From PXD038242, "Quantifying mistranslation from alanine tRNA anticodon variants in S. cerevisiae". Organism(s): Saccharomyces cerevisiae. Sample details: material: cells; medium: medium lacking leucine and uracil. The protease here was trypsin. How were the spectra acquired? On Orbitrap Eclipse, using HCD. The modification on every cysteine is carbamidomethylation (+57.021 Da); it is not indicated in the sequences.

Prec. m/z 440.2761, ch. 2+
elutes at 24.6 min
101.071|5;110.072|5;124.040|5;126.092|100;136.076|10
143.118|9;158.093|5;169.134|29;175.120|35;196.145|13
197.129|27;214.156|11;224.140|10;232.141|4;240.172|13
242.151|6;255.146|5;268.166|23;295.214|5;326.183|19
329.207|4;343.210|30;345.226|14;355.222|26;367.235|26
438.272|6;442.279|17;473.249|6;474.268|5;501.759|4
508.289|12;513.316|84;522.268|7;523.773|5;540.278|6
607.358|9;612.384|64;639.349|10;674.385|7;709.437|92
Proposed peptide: QIVPK[Acetyl]RP
Estimated probability: 0.80
Neutral mass: 878.538 Da
Peaks accounted for: immonium K(ac)-NH3 = 126.092, y3 = 442.279, a2 = 214.156, b2-H2O = 224.140, immonium K(ac) = 143.118, b2 = 242.151, b4 = 438.272, a1 = 101.071, y2-NH3 = 255.146